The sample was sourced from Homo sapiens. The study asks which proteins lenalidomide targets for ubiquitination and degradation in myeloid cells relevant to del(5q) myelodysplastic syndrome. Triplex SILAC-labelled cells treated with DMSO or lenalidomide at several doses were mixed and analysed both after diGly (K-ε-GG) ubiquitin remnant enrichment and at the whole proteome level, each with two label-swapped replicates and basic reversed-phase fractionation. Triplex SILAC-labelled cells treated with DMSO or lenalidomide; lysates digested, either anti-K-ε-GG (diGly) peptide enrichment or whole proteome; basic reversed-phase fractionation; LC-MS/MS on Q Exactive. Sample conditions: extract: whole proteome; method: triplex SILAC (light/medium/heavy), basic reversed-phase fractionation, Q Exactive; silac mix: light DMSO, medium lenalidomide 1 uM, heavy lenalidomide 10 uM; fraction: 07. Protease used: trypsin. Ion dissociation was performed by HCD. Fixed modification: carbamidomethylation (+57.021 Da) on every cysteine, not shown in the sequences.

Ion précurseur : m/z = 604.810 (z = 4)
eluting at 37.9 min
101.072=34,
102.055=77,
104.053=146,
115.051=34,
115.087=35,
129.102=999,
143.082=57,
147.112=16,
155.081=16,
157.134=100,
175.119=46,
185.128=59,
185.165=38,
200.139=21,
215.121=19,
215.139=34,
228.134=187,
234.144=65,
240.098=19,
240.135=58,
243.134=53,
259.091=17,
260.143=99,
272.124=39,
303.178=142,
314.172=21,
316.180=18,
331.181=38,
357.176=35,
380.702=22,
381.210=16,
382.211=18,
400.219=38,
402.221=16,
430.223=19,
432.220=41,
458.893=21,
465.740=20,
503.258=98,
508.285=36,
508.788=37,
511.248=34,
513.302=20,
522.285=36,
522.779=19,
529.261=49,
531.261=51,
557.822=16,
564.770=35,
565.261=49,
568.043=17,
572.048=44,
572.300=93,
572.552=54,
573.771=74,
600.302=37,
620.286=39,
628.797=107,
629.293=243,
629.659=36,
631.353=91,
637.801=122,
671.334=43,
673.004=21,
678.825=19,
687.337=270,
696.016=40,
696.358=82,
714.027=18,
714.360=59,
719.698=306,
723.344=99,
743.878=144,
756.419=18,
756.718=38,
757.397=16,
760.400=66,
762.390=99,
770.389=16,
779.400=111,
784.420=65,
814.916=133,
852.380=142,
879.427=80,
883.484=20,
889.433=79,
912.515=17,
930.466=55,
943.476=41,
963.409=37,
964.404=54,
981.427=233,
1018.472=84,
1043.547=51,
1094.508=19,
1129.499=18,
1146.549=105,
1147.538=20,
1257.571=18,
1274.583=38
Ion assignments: 719.70 [y(19)^3]; 687.34 [y(11)^2]; 629.29 [y(10)-17^2]; 228.13 [int. VQ]; 104.05 [imm M]; 743.88 [y(12)^2]; 303.18 [y(2)]; 814.92 [y(14)^2]; 637.80 [y(10)^2]; 779.40 [y(13)^2]; 628.80 [y(10)-18^2]; 1146.55 [y(9)]; 157.13 [int. AL-28]; 260.14 [b(2)]; 762.39 [y(20)^3]; 503.26 [y(4)]; 572.30 [y(20)^4 iso1]; 631.35 [y(5)]; 1018.47 [y(8)]; 879.43 [y(15)^2]; 889.43 [y(7)]; 102.06 [imm E]; 573.77 [y(9)^2]; 760.40 [y(6)]; 185.13 [int. AL]; 143.08 [int. AA]; 930.47 [b(9)]; 572.55 [y(20)^4 iso2]; 1043.55 [b(10)]; 531.26 [b(5)]; 565.26 [y(9)-17^2]; 175.12 [y(1)]; 572.05 [y(20)^4]; 432.22 [y(3)]; 943.48 [y(16)^2]; 696.02 [y(18)^3]; 272.12 [int. AAE]; 331.18 [b(3)]; 400.22 [int. KAAE]; 1274.58 [y(10)]; 600.30 [precursor-18^4]; 522.29 [b(10)^2]; 564.77 [y(9)-18^2]; 115.09 [int. AA-28]; 101.07 [imm Q]; 380.70 [y(6)^2]; 200.14 [int. KA]; 465.74 [b(9)^2]; 678.83 [y(11)-17^2]; 430.22 [b(8)^2]; 1129.50 [y(9)-17]; 1257.57 [y(10)-17]; 316.18 [y(5)^2]; 259.09 [int. EE]; 402.22 [b(4)]; 770.39 [b(7)-18]
Matches:
  MKAAEKEAALVQQEEEKAEQR (prob. 99%)
Calculated mass: 2415.2064 Da; Organism: Homo sapiens; Precursor neutral mass: 2415.211 Da; Order not shown by the fragments: none